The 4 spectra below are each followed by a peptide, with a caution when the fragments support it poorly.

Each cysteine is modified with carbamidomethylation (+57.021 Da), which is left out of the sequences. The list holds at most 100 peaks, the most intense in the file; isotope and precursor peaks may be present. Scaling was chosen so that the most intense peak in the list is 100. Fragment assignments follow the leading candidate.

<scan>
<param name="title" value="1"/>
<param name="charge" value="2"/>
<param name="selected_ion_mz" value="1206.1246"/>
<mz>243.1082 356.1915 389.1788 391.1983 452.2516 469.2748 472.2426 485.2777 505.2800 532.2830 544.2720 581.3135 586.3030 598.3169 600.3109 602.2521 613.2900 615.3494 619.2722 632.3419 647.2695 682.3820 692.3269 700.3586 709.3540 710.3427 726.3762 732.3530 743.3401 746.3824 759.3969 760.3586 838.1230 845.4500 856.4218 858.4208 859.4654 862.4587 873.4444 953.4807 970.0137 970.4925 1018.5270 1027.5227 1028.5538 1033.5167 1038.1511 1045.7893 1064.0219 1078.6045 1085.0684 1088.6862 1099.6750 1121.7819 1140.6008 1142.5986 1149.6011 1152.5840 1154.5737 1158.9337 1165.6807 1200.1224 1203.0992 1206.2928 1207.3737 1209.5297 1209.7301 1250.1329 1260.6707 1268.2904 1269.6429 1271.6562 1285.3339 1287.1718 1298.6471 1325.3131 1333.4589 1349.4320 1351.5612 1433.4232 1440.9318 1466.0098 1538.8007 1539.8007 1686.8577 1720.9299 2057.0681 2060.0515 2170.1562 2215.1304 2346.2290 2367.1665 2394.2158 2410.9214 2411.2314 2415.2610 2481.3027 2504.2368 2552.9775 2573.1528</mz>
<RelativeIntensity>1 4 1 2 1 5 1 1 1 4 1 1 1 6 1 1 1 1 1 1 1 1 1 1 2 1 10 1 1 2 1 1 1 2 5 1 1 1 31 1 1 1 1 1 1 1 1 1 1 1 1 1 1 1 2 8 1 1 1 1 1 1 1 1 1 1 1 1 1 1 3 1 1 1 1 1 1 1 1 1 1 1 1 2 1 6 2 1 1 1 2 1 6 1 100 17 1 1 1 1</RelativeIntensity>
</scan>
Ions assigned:
precursor	2411.2314
b7	873.4444
b6	726.3762
y9	1142.5986
b5	598.3169
b4	469.2748
b7-NH3	856.4218
b3	356.1915
b11	1269.6429
y3	391.1983
a7	845.4500
b6-NH3	709.3540
y6	746.3824
b10	1140.6008
y13	1538.8007
y7	859.4654
y5	632.3419
b4-NH3	452.2516
y18 2+	1085.0684
b8	970.4925
b2	243.1082
b9	1027.5227
y6-CH4SO	682.3820
y9-CH4SO	1078.6045
Leading candidate: NQLLEQFPGIEPWLNQIM(+15.99)PK
Estimated probability: 99%
Matched intensity: 67%
Bonds covered: 14 of 19
Observed mass: 2410.235 Da

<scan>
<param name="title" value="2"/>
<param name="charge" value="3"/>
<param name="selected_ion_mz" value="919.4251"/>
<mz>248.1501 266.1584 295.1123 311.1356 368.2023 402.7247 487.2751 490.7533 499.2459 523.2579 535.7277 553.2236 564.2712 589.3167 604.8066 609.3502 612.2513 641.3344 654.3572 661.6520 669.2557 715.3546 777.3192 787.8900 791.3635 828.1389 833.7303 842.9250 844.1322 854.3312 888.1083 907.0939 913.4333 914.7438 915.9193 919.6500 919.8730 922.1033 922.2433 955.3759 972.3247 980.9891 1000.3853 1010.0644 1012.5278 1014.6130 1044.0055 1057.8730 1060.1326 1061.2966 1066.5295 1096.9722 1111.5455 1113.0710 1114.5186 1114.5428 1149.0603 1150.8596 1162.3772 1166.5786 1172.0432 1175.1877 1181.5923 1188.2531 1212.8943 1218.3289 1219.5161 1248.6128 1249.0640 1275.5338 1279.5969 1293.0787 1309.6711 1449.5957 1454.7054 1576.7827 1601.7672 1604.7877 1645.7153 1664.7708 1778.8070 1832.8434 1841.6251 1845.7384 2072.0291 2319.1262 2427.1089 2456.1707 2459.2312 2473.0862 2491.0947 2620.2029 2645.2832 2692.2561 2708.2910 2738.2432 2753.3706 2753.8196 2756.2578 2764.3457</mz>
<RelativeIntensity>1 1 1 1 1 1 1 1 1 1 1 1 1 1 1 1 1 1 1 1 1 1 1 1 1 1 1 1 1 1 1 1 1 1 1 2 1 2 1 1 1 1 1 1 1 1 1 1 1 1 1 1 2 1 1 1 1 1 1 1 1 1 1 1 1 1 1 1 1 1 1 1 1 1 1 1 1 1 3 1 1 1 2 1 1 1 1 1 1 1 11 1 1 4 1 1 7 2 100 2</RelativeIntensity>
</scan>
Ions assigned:
precursor	2756.2578
y20	2491.0947
y13	1645.7153
b9	1111.5455
b2	266.1584
b13	1601.7672
y20-CH4SO	2427.1089
b12	1454.7054
y7	955.3759
y6	854.3312
y11	1449.5957
y4	553.2236
b10 2+	604.8066
b5	609.3502
y20-H2O	2473.0862
b2-H2O	248.1501
b8 2+	490.7533
Leading candidate: HKPFVSHFMPVM(+15.99)FSLTWDM(+15.99)ACR
Estimated probability: 60%
Other possibilities: something unlisted (40%)
Observed mass: 2755.253 Da

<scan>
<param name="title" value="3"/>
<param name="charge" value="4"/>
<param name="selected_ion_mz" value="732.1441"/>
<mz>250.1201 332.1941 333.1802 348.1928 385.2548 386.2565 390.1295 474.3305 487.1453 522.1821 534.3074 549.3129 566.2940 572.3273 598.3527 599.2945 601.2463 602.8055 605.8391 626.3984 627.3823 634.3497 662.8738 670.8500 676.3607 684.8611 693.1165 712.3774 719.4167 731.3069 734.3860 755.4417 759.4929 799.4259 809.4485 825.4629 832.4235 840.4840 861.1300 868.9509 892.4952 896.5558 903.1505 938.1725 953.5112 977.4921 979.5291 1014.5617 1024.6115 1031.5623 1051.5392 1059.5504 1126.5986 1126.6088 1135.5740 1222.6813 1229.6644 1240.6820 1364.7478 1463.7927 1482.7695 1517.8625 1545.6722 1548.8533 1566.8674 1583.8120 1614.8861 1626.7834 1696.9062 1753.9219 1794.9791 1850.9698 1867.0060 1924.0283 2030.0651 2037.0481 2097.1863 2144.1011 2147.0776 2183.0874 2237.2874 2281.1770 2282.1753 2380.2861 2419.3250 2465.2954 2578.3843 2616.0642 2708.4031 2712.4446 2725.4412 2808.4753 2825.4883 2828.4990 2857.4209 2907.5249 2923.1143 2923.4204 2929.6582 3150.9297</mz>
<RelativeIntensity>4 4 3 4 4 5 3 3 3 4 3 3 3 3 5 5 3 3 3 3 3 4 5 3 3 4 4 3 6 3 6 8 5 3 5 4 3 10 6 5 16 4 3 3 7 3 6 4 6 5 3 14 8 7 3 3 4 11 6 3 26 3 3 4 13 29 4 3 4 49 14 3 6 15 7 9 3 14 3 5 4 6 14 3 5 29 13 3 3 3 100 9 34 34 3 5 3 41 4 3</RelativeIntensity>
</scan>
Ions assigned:
y23	2725.4412
y15	1753.9219
y13	1583.8120
y21	2465.2954
y12	1482.7695
y7	892.4952
b9	1059.5504
b20-H2O	2282.1753
y18	2144.1011
y22	2578.3843
y24-H2O	2808.4753
y9	1126.5986
y6	755.4417
y17	2030.0651
y19	2281.1770
y8	979.5291
y16	1867.0060
b12-H2O 2+	662.8738
y15-NH3 2+	868.9509
a9	1031.5623
y11 2+	684.8611
y14	1696.9062
y3	385.2548
b3	348.1928
b11	1229.6644
FLA internal	332.1941
y5	626.3984
y11-NH3 2+	676.3607
b6-H2O	627.3823
y23-NH3	2708.4031
Leading candidate: VTFLALHNYLGLTNELFSHEIQPLR
Estimated probability: 99%
Matched intensity: 50%
Bonds covered: 18 of 24
Observed mass: 2924.547 Da

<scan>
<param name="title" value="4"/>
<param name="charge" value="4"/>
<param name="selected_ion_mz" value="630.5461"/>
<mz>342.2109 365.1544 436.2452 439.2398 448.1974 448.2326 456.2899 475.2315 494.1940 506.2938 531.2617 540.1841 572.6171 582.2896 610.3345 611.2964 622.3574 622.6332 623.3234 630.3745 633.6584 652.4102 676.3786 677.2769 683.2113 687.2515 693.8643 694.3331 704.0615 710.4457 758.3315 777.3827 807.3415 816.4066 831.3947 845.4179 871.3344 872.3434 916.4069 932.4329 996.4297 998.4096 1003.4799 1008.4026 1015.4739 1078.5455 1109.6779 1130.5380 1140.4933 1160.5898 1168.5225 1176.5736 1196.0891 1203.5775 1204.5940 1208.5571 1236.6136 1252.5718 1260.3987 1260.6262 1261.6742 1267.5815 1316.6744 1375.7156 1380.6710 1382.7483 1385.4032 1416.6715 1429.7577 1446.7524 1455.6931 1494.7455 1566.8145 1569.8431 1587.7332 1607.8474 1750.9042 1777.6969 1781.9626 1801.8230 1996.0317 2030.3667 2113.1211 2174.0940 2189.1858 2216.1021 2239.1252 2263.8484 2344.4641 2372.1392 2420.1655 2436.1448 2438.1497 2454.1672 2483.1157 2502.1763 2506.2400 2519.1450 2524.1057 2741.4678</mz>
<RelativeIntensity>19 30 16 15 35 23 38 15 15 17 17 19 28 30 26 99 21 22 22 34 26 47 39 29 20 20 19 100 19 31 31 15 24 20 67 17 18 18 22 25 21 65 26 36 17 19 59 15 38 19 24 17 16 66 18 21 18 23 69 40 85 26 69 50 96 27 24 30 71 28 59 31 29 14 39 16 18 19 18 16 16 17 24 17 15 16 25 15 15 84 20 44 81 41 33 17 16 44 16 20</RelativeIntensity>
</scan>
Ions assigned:
y5-CH4SO	694.3331
y4	611.2964
y11	1380.6710
y20-H2O	2372.1392
y12-CH4SO	1429.7577
y11-CH4SO	1316.6744
y6-CH4SO	831.3947
precursor	2519.1450
b9-H2O	1008.4026
y6 2+	448.1974
y5	758.3315
y13-CH4SO	1566.8145
y8-CH4SO	1003.4799
y10	1267.5815
y7-CH4SO	932.4329
y9	1168.5225
b11	1252.5718
y3	448.2326
y7	996.4297
b6-H2O	687.2515
b5-H2O	540.1841
b8-H2O iso1	872.3434
y15-CH4SO	1750.9042
b8-H2O	871.3344
b5-CH4SO	494.1940
Leading candidate: ESGHM(+15.99)FPSHLLVTATHM(+15.99)YCLR
Estimated probability: 90%
Matched intensity: 33%
Bonds covered: 8 of 20
Observed mass: 2518.155 Da

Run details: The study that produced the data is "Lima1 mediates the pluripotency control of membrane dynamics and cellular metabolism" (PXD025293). The biological source of the sample is Mus musculus. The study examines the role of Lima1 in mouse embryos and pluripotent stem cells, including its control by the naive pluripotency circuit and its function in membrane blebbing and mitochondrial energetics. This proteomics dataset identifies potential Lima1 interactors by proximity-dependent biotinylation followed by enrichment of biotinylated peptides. Proximity-biotinylated lysates (1 mg) digested with LysC/trypsin; biotinylated peptides enriched with anti-biotin antibody beads; C18 Stage tips; nanoElute C18 90 min gradient; timsTOF Pro positive mode PASEF. The protein sample was treated with trypsin for digestion. Instrument: timsTOF Pro. These are deconvoluted peaks, so an ion of higher charge, the precursor included, can appear at its 1+ m/z.